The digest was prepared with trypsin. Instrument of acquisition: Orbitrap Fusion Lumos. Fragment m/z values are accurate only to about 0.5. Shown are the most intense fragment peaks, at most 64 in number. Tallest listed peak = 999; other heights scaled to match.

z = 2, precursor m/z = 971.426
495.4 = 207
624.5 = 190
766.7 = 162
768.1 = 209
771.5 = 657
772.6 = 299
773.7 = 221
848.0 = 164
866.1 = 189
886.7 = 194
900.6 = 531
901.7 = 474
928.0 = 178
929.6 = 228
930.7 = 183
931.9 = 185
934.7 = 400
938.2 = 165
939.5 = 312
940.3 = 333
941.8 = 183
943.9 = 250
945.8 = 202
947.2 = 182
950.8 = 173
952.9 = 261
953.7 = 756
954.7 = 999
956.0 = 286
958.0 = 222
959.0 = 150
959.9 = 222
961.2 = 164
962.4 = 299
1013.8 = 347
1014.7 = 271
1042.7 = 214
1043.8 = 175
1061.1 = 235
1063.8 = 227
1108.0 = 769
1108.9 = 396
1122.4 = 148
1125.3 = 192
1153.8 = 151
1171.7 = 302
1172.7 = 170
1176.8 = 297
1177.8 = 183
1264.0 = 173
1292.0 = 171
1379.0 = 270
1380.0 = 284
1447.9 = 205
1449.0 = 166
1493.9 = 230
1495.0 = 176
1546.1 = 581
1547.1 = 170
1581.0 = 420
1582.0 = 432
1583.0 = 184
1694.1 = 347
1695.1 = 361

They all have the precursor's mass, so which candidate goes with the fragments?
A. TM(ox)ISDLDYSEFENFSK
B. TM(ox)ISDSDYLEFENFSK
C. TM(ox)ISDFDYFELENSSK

Best fit: B
Matched b and y ions stand at 11 for A, 16 for B and 5 for C.

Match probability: 99%
Assignments:
* 495.4 = y(4)
* 624.5 = y(5)
* 766.7 = b(7)
* 771.5 = y(6)
* 772.6 = y(6)+i
* 900.6 = y(7)
* 929.6 = b(8)
* 1013.8 = y(8)
* 1014.7 = y(8)+i
* 1042.7 = b(9)
* 1043.8 = b(9)+i
* 1153.8 = b(10)-H2O
* 1171.7 = b(10)
* 1172.7 = b(10)+i
* 1176.8 = y(9)
* 1177.8 = y(9)+i
* 1292.0 = y(10)
* 1379.0 = y(11)
* 1380.0 = y(11)+i
* 1447.9 = b(12)
* 1449.0 = b(12)+i
* 1493.9 = y(12)
* 1495.0 = y(12)+i
* 1581.0 = y(13)
* 1582.0 = y(13)+i
* 1694.1 = y(14)
* 1695.1 = y(14)+i